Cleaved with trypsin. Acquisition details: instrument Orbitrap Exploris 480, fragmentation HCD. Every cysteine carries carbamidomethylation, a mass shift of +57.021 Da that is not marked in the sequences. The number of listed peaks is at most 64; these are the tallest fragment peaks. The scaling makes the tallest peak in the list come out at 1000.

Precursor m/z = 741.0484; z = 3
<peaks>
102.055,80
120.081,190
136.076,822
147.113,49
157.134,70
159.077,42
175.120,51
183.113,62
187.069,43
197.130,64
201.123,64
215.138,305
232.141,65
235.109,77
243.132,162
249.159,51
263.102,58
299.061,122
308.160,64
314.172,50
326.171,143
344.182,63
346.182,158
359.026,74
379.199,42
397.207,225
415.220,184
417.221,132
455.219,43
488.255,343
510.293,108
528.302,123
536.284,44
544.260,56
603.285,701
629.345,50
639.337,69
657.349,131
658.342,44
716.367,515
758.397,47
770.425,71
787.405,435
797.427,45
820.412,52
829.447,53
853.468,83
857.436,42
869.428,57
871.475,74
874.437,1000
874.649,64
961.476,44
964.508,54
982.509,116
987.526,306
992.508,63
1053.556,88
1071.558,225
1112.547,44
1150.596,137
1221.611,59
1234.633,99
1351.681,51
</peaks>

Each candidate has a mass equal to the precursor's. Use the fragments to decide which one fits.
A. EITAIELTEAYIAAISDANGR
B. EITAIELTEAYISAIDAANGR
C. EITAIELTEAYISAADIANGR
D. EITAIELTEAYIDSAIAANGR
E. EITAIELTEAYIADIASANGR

Selected: B, EITAIELTEAYISAIDAANGR. b and y ions with a match: 17 for A, 21 for B, 19 for C, 18 for D and 17 for E.

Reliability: 0.99
Identified fragments:
| m/z | ion |
|---|---|
| 175.120 | y1 +R |
| 232.141 | y2 +G |
| 346.182 | y3 +N |
| 417.221 | y4 +A |
| 488.255 | y5 +A |
| 603.285 | y6 +D |
| 716.367 | y7 +I |
| 787.405 | y8 +A |
| 874.437 | y9 +S |
| 987.526 | y10 +I |
| 1150.596 | y11 +Y |
| 1221.611 | y12 +A |
| 243.132 | b2 +EI |
| 344.182 | b3 +T |
| 415.220 | b4 +A |
| 528.302 | b5 +I |
| 657.349 | b6 +E |
| 770.425 | b7 +L |
| 871.475 | b8 +T |
| 1071.558 | b10 +EA |
| 1234.633 | b11 +Y |
| 326.171 | b3-H2O |
| 397.207 | b4-H2O |
| 510.293 | b5-H2O |
| 639.337 | b6-H2O |
| 853.468 | b8-H2O |
| 982.509 | b9-H2O |
| 1053.556 | b10-H2O |
| 102.055 | a1 |
| 215.138 | a2 |
| 159.077 | int SA |
| 183.113 | int IS-H2O |
| 187.069 | int DA |
| 201.123 | int IS |
| 235.109 | int AY |
| 314.172 | int AIE |
| 136.076 | Imm-Y |